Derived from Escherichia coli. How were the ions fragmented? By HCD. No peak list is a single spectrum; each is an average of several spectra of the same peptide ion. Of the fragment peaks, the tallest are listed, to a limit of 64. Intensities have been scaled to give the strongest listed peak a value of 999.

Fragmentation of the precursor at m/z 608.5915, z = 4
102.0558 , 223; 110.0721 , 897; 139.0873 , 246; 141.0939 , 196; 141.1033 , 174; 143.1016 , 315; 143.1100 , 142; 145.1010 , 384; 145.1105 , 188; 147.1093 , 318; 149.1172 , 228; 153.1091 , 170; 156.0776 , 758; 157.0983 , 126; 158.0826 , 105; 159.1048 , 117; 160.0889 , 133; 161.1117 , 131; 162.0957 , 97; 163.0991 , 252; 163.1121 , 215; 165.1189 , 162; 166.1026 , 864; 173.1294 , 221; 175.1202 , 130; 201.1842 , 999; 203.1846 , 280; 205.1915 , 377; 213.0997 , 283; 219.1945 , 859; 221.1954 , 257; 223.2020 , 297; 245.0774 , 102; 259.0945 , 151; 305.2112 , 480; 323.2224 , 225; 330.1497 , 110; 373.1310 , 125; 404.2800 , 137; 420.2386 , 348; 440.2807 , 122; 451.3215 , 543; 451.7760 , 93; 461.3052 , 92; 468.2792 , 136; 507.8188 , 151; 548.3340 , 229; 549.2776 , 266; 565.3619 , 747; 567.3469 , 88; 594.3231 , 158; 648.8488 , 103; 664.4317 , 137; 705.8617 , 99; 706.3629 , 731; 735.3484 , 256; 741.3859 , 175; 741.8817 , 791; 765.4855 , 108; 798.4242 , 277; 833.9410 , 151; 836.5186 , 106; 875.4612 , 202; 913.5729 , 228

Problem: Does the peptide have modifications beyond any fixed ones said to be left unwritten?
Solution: Yes, specifically an iTRAQ 8-plex tag on the N-terminus, an iTRAQ 8-plex tag on K6 and an iTRAQ 8-plex tag on K14.

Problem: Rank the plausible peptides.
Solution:
1. [iTRAQ8plex]-DEADEK[iTRAQ8plex]DAIATVNK[iTRAQ8plex] 99%

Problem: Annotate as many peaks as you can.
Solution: 451.3215 (y1); 565.3619 (y2); 664.4317 (y3); 765.4855 (y4); 836.5186 (y5); 420.2386 (b1); 549.2776 (b2); 735.3484 (b4); 648.8488 (b6 2+); 706.3629 (b7 2+); 741.8817 (b8 2+); 798.4242 (b9 2+); 833.9410 (b10 2+); 548.3340 (y2-NH3); 875.4612 (b11-H2O 2+); 102.0558 (imm E); 305.2112 (intact tag)

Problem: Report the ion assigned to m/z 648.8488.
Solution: The annotation at m/z 648.8488 is b6 2+, which stands for the first 6 residues (DEADEK), charge 2+.